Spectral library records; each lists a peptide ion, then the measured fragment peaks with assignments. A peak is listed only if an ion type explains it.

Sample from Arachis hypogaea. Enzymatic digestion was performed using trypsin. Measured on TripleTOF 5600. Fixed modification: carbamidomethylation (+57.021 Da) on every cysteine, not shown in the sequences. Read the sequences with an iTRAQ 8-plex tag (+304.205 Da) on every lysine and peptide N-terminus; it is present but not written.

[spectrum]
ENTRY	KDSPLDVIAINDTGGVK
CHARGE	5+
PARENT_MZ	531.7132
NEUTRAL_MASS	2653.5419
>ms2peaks
157.133 = 1181 (internal-IA-CO)
185.127 = 810 (internal-IA)
187.107 = 453 (internal-DV-CO)
215.101 = 285 (internal-DV)
216.097 = 341 (internal-TGG)
228.135 = 455 (internal-IN)
305.210 = 1093 (tag ion)
343.162 = 233 (internal-IND)
451.315 = 6851 (y1)
550.388 = 324 (y2)
607.410 = 372 (y3)
664.431 = 1274 (y4)
737.509 = 989 (b1)
765.479 = 290 (y5)
852.534 = 3765 (b2)
911.575 = 272 (a3)
921.555 = 1418 (b3-H2O)
939.568 = 2542 (b3)
1008.627 = 272 (a4)
1036.623 = 255 (b4)
1102.624 = 264 (b16++)
1121.711 = 527 (a5)
1149.701 = 755 (b5)
1264.728 = 10000 (b6)
1363.797 = 3396 (b7)
1476.869 = 812 (b8)
1547.917 = 860 (b9)
Match confidence: firm

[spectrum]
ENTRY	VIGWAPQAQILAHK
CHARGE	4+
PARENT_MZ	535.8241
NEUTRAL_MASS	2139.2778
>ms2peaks
110.071 = 5024 (imm(H))
159.092 = 10000 (imm(W))
297.155 = 1437 (internal-APQ)
305.215 = 3943 (tag ion)
328.162 = 952 (internal-QAQ)
362.225 = 2289 (y7+++)
376.284 = 2700 (a1)
404.287 = 6411 (b1)
437.269 = 1170 (y9+++)
451.319 = 6821 (y1)
517.365 = 1339 (b2)
574.396 = 5283 (b3)
588.373 = 2361 (y2)
659.422 = 2303 (y3)
831.496 = 953 (b5)
1084.699 = 974 (y7)
1309.802 = 1148 (y9)
Match confidence: firm